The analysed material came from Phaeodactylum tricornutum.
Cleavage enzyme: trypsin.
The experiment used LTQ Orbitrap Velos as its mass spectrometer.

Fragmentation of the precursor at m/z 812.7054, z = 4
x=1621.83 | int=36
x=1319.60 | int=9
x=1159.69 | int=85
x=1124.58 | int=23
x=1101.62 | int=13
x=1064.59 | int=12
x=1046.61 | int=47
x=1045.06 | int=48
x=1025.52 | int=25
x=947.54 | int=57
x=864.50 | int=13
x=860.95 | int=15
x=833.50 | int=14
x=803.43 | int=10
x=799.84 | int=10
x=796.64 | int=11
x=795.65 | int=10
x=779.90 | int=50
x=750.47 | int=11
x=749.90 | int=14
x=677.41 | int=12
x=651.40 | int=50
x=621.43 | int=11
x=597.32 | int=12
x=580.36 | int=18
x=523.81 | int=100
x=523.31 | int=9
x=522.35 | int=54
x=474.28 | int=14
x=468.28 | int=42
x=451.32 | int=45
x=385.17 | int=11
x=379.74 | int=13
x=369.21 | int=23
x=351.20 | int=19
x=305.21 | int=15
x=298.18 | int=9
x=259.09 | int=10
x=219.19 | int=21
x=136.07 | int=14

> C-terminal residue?
Lysine (K)

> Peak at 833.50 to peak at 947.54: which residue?
A difference of 114.04 is observed; it matches asparagine (N), residue mass 114.04.

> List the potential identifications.
(itraq8)-ASLTVGNVLPLSAVPEGTIVC(cam)N(deam)VEAK(itraq8)
Est. probability: 98%

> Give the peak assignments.
int(PLS) = 298.18, tag ion = 305.21, int(PLSA) = 369.21, y1 = 451.32, int(PLSAV) = 468.28, y2 = 522.35, int(PEGTIV) = 597.32, y3 = 651.40, b4 = 677.41, y4 = 750.47, b6 = 833.50, y13^2+ = 860.95, b7 = 947.54, y6 = 1025.52, y17^2+ = 1045.06, b8 = 1046.61, y7 = 1124.58, b9 = 1159.69, y12 = 1621.83

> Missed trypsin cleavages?
It has none.